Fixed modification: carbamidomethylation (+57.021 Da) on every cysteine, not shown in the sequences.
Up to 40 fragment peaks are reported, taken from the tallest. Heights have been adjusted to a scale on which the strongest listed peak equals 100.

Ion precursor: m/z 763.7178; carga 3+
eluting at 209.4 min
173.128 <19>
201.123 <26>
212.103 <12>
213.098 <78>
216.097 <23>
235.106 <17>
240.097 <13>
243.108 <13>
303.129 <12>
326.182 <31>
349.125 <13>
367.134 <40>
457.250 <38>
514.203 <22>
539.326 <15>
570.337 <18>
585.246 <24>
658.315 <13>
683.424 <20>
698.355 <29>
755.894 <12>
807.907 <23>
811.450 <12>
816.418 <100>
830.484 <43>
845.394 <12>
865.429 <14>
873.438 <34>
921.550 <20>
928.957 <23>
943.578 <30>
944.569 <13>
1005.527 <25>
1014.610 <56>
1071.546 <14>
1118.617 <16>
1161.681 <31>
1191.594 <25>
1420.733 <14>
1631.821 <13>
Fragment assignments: 173.128 (a2); 201.123 (b2); 212.103 (internal NP); 213.098 (y2); 216.097 (internal SQ); 243.108 (internal QN); 303.129 (internal SSQ); 326.182 (y3); 658.315 (b6); 807.907 (y15-NH3²⁺); 811.450 (y7); 816.418 (y15²⁺); 873.438 (y16²⁺); 928.957 (y17-NH3²⁺); 1005.527 (y9); 1118.617 (y10); 1420.733 (y13); 1631.821 (y15)
Possible sequences:
1. ISSQQNPNSNTLGHILCVIGH [high]
PTMs: only the fixed ones | Error: -0.7 ppm | Matched intensity: 48% | Protein's organism: Homo sapiens

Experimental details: Organism(s): Homo sapiens. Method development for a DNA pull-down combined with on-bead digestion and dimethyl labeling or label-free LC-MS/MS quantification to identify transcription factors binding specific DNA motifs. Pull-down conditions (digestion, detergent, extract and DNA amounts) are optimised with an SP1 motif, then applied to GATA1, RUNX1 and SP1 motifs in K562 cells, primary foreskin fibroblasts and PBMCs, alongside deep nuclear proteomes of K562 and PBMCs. Conditions of this sample: strain: K562; treatment: none (nuclear proteome); extract: nuclear extract, FASP digest; method: label-free, SAX fractionation; fraction: SAX pH 8. Frag. method: HCD.